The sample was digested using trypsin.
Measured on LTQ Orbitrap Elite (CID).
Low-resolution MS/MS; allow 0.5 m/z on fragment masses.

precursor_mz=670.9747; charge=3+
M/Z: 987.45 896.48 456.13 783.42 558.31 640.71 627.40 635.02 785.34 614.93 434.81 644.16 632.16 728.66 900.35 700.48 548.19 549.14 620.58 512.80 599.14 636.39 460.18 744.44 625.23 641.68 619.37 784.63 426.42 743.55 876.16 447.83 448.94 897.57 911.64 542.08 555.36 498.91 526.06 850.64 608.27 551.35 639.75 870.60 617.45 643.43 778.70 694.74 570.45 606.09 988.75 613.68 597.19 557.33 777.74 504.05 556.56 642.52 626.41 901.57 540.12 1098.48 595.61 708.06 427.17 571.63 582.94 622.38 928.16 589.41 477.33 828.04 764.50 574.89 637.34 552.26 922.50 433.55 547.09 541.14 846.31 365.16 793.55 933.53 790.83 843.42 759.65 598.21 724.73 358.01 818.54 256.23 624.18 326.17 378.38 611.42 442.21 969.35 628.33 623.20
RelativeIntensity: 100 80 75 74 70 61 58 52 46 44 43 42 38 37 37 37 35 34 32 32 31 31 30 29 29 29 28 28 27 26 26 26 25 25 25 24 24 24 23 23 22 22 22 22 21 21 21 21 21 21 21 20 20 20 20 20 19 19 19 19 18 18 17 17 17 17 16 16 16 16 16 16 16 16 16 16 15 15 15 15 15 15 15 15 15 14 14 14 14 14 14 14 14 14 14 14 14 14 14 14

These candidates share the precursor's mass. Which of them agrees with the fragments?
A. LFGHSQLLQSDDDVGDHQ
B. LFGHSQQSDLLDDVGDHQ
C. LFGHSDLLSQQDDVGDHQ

Best fit: A

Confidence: 0.99
Peak assignments: 456.13: y4, 555.36: y5, 785.34: y7, 900.35: y8, 987.45: y9, 558.31: y10^2+, 614.93: y11^2+, 876.16: y16^2+, 783.42: b7, 896.48: b8, 512.80: b9^2+, 728.66: b13^2+, 897.57: b8 isotope